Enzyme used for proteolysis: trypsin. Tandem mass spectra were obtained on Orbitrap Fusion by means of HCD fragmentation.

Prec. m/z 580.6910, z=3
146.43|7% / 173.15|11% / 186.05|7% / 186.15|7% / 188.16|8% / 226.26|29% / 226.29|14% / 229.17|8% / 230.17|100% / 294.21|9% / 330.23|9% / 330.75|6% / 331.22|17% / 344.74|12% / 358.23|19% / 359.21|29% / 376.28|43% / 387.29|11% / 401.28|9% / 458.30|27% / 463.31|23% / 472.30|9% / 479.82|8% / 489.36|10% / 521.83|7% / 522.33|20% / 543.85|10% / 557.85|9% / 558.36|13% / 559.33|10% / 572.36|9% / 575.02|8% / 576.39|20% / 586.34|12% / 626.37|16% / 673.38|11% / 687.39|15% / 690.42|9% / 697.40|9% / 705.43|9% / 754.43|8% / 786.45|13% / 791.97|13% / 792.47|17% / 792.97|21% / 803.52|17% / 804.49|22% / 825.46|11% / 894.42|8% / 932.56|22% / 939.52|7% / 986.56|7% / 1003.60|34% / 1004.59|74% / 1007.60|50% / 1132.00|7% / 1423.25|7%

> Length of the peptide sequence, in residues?
Length: 10 residues.

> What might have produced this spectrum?
[TMT6plex]-K[TMT6plex]TLNAGAYSK[TMT6plex]
Conf.: 99%
Alternative assignments: n/a

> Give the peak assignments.
230.17: tag ion; 294.21: b1++; 344.74: b2++; 376.28: y1; 401.28: b3++; 458.30: b4++; 463.31: y2; 522.33: b6++; 557.85: b7++; 575.02: prec-NH3+++; 626.37: y3; 697.40: y4; 754.43: y5; 825.46: y6; 939.52: y7

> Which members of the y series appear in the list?
y1, y2, y3, y4, y5, y6 and y7.

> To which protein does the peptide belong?
Palmitoyl-protein thioesterase 1 (PPT1, P50897), residues 165 to 174.

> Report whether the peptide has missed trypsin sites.
1 missed, following K1.

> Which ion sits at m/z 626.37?
The ion y3 gives the peak at m/z 626.37; it corresponds to the last 3 residues (YSK), charge 1+.